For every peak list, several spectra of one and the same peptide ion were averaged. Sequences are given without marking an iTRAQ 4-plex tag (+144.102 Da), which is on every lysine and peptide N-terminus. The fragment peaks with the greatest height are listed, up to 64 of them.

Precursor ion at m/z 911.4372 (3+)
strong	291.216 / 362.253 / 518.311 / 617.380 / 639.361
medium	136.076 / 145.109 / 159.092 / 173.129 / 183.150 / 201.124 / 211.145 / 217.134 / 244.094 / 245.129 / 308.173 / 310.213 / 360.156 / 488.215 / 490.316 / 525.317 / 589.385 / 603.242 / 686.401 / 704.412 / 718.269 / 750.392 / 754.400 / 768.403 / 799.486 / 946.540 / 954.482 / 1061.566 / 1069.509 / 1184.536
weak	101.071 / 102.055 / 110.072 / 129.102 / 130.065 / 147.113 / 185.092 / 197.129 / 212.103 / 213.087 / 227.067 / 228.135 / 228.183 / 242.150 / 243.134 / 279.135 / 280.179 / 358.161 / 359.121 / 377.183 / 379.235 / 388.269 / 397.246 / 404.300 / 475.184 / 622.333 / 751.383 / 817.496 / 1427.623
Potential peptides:
1) YPIVSIEDPFDQDDWENYAK, 99%
Modifications: only the fixed ones
Formula: C120[13C]6H178N26[15N]2O40
Monoisotopic mass: 2731.2897 Da
Share of listed intensity explained: 90%
Cleavages seen: 16 of 19
Protein: Enolase (ENO, Q8IJN7)
Residues: 298-317
Species: Plasmodium falciparum
Explained peaks: 101.071: imm. Q | 102.055: imm. E | 136.076: imm. Y | 145.109: whole tag | 159.092: imm. W | 173.129: internal-SI-CO | 183.150: internal-PI-CO | 185.092: internal-DP-CO | 201.124: internal-SI | 211.145: internal-PI | 213.087: internal-DP | 217.134: internal-PF-CO | 243.134: internal-IE | 244.094: internal-DQ | 245.129: internal-PF | 280.179: a1 | 291.216: y1 | 308.173: b1 | 310.213: internal-PIV | 358.161: internal-IED | 359.121: internal-DQD | 360.156: internal-DPF | 362.253: y2 | 397.246: internal-PIVS | 475.184: internal-DPFD | 488.215: internal-PFDQ | 490.316: a3 | 518.311: b3 | 525.317: y3 | 589.385: a4 | 603.242: internal-PFDQD | 617.380: b4 | 622.333: y4-NH3 | 639.361: y4 | 686.401: b5-H2O | 704.412: b5 | 718.269: internal-PFDQDD | 750.392: y5-H2O | 751.383: y5-NH3 | 768.403: y5 | 799.486: b6-H2O | 817.496: b6 | 946.540: b7 | 954.482: y6 | 1061.566: b8 | 1069.509: y7 | 1184.536: y8 | 1427.623: y10

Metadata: Material from Plasmodium falciparum was analysed. Spectra were acquired by HCD fragmentation.